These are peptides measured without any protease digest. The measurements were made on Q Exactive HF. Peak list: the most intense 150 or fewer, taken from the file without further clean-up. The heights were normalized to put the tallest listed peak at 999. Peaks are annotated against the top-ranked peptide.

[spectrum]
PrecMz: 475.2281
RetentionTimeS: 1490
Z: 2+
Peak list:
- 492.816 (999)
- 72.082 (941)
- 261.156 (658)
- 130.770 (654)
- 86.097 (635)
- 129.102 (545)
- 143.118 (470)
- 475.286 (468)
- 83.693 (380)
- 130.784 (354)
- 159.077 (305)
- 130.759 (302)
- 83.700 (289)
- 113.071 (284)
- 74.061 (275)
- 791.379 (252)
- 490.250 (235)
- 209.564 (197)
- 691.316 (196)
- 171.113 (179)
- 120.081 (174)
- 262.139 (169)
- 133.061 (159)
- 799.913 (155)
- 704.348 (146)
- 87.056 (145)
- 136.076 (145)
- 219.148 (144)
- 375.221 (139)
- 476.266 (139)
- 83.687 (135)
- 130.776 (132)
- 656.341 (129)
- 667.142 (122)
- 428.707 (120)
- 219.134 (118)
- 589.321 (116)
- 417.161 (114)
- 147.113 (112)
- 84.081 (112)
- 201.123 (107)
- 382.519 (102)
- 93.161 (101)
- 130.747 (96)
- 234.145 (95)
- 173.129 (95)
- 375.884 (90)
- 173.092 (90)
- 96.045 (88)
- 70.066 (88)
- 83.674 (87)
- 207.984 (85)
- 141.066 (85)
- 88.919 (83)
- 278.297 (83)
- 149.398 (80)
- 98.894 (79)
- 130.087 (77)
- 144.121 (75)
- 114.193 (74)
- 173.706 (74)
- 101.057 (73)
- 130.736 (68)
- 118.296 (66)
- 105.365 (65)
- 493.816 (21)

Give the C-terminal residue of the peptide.
Residue: lysine (K).

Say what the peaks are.
mz,ion
147.113,y1
262.139,y2
375.221,y3
490.250,y4
589.321,y5
704.348,y6
791.379,y7
159.077,b2
129.102,y1-H2O
130.087,y1-NH3
141.066,b2-H2O
417.161,int(SDVD)
72.082,immonium V
74.061,immonium T
84.081,immonium K-NH3
86.097,immonium L/I

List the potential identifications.
GTSDVDLDK
ID confidence: 99%